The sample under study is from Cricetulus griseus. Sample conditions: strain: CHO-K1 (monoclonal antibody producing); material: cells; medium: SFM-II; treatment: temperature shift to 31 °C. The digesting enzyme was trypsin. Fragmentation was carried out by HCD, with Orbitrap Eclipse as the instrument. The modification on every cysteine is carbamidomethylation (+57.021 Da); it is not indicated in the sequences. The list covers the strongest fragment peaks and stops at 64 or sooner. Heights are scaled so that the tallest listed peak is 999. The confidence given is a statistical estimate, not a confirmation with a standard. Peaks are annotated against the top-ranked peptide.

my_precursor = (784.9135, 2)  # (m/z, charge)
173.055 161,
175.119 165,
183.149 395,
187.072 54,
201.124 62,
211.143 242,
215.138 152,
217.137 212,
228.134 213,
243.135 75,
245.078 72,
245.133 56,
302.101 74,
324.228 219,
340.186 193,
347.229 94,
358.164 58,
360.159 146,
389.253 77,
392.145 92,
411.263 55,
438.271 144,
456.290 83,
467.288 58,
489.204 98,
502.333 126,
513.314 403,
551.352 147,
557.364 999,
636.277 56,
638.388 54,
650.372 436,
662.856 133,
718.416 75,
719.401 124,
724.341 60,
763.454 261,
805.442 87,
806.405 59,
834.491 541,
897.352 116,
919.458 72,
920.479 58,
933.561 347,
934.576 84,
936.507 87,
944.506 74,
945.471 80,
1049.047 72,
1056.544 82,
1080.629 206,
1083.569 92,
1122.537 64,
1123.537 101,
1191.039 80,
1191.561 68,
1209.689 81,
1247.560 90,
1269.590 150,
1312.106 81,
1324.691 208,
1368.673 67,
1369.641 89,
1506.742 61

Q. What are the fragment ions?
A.
m/z 175.12: y1
m/z 217.14: a2
m/z 245.13: b2
m/z 360.16: b3
m/z 392.15: internal DEF
m/z 456.29: y4
m/z 467.29: y9^2
m/z 489.20: b4
m/z 513.31: y5
m/z 636.28: b5
m/z 650.37: y6
m/z 662.86: y12^2
m/z 719.40: y13^2
m/z 763.45: y7
m/z 834.49: y8
m/z 919.46: b8
m/z 933.56: y9
m/z 1080.63: y10
m/z 1209.69: y11
m/z 1324.69: y12

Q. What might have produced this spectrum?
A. MLDEFVALHGPALR, 99%
Likely co-fragmented peptide: DGEPIEIEEEDDEKHVFSDDSSELTIR, charge 4, m/z 784.10; its peaks: b2 173.06, y3 389.25, y4 502.33, y7 805.44, y11 1269.59